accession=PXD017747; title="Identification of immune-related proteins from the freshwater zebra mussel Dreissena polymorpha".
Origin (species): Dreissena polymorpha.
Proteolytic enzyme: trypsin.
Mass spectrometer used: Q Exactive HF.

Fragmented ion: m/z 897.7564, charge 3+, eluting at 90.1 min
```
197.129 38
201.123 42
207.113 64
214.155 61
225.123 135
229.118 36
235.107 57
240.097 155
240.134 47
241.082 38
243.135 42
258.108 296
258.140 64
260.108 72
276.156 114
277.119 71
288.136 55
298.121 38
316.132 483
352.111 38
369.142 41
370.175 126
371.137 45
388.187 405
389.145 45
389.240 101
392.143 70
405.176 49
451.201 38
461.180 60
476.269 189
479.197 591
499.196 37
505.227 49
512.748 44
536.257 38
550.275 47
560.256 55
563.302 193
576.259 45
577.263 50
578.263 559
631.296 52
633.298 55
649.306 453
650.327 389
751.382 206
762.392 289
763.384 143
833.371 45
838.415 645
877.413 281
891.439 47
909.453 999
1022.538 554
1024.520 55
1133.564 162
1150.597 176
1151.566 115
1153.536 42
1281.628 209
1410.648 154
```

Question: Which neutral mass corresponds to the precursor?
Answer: The calculation (m/z − 1.00728) × 3 returns 2690.247 Da.

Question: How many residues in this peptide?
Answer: 23 residues in total.

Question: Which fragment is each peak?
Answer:
| m/z | ion |
|---|---|
| 276.156 | y2 +EK |
| 389.240 | y3 +L |
| 476.269 | y4 +S |
| 563.302 | y5 +S |
| 650.327 | y6 +S |
| 751.382 | y7 +T |
| 838.415 | y8 +S |
| 909.453 | y9 +A |
| 1022.538 | y10 +I |
| 1150.597 | y11 +Q |
| 1281.628 | y12 +M |
| 316.132 | b2 +(+42.01)-LC(+57.02) |
| 479.197 | b3 +Y |
| 578.263 | b4 +V |
| 649.306 | b5 +A |
| 762.392 | b6 +L |
| 877.413 | b7 +D |
| 1153.536 | b9 +FE |
| 258.140 | y2-H2O |
| 891.439 | y9-H2O |
| 1133.564 | y11-NH3 |
| 298.121 | b2-H2O |
| 461.180 | b3-H2O |
| 560.256 | b4-H2O |
| 631.296 | b5-H2O |
| 288.136 | a2 |
| 451.201 | a3 |
| 201.123 | internal SL |
| 225.123 | internal LE-H2O |
| 229.118 | internal LD |
| 240.097 | internal EQ-H2O |
| 243.135 | internal LE |
| 258.108 | internal EQ |
| 260.108 | internal MQ |
| 277.119 | internal FE |
| 392.143 | internal DFE |
| 405.176 | internal FEQ |
| 505.227 | internal LDFE |

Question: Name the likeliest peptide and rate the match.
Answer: (+42.01)-LC(+57.02)YVALDFEQEMQIASTSSSLEK, probability 90%